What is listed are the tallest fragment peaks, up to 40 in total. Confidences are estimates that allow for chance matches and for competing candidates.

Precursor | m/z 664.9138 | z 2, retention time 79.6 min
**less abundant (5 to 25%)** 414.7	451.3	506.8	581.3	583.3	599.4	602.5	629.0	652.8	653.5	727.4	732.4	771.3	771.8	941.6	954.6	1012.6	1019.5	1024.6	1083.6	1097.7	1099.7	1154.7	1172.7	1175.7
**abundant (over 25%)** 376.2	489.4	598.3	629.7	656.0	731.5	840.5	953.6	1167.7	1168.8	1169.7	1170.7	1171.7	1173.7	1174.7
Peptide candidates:
#1 (tmtpro)-ALLEPLAAAR, probability 0.99
PTMs: a TMTpro tag on the N-terminus; Molecular formula: C54[13C]7H106N14[15N]2O16; Precursor error: -1.3 ppm; Bond coverage: 8 of 9; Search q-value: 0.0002; Source protein: Transcriptional regulator, GntR family (KY5_5976, A0A291QHN9); Protein positions: 82-91; Taxon: Streptomyces formicae; Order not fixed by the main ion series: P5-L6
Fragment assignments: 598.3 (y6), 727.4 (y7), 840.5 (y8), 953.6 (y9), 376.2 (b1), 489.4 (b2), 602.5 (b3), 731.5 (b4), 941.6 (b6), 1012.6 (b7), 1083.6 (b8), 1154.7 (b9), 581.3 (y6-NH3), 656.0 (precursor-H2O++), 599.4 (y6 isotope), 732.4 (b4 isotope), 954.6 (y9 isotope)

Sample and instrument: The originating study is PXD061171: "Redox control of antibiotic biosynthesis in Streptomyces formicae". Species of origin: Streptomyces formicae. Protein cleavage by trypsin. Peptides were fragmented with CID and the spectra were recorded on Orbitrap Eclipse. Low-resolution MS/MS; allow 0.5 m/z on fragment masses.